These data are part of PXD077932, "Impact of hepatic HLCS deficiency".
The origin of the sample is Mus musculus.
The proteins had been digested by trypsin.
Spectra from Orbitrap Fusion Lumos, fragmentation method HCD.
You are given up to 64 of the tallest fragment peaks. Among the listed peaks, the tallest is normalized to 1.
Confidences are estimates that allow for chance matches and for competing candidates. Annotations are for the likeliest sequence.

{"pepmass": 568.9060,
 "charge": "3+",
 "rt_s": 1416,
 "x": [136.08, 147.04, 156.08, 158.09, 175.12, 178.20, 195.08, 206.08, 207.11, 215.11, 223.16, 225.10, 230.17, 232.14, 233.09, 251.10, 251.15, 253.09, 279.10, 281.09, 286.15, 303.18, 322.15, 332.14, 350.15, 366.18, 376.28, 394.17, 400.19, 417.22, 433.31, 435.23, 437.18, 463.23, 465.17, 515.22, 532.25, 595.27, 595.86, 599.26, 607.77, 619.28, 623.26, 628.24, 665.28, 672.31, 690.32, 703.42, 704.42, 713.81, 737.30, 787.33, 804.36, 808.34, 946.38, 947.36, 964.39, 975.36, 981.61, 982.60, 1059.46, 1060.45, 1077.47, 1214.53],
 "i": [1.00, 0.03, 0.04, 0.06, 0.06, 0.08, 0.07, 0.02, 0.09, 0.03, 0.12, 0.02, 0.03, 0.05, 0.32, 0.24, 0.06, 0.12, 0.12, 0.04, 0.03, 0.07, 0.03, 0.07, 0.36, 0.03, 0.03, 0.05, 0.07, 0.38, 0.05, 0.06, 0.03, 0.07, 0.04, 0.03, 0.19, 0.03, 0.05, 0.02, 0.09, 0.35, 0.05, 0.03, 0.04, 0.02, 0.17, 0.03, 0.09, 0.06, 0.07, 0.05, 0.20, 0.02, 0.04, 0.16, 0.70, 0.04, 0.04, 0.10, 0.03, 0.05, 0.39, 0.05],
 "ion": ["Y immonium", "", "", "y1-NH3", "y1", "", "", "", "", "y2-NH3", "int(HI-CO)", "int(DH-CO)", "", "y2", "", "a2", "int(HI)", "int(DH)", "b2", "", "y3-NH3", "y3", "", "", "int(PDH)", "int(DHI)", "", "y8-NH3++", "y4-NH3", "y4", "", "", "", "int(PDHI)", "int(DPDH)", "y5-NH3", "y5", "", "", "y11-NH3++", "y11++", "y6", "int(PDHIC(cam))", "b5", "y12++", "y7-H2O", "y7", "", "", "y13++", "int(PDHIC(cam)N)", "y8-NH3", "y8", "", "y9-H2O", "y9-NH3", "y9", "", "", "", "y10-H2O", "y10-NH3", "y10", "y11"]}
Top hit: YDPDHIC(cam)NASDNAGR (confidence 99%)
PTMs: carbamidomethylation on C7; Calculated mass: 1703.6958 Da; Cleavages seen: 13 of 14; Protein match: Protein adenylyltransferase SelO, mitochondrial (Selenoo, Q9DBC0); Residues: 361-375; Observed mass: 1703.696 Da; Residues the ladder does not order: Y1-D2